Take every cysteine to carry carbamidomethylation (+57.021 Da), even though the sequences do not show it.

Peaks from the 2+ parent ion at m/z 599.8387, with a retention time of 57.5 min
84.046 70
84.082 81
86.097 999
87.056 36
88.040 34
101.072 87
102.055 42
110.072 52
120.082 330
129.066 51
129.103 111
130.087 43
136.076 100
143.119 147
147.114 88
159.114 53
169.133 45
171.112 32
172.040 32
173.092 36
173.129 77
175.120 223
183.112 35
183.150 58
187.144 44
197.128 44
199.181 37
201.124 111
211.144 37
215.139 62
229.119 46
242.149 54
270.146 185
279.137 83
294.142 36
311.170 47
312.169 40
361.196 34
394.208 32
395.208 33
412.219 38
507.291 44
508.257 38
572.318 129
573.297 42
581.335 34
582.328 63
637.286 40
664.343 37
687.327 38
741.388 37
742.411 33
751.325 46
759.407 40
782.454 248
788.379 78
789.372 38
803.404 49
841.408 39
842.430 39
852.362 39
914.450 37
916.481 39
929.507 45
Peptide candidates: {"(fo)-LQFPLPTAQR": "35%", "something else": "65%"}
Measured neutral mass: 1197.663 Da
Fragment assignments: immonium L/I = 86.097, immonium F = 120.082, y7 = 782.454, y1 = 175.120, b2 = 270.146, y5 = 572.318, immonium Q = 101.072, immonium Q-NH3 = 84.046, internal PL-CO = 183.150, a2 = 242.149, internal PL = 211.144, internal TA = 173.092

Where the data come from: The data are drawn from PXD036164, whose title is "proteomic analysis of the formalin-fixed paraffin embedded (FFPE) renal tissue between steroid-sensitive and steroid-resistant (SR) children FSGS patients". The sample material stems from Homo sapiens. The sample: material: kidney biopsy, formalin-fixed paraffin-embedded; clinical group: focal segmental glomerulosclerosis (children). Proteins were cut into peptides with trypsin. Acquisition: HCD on Q Exactive HF.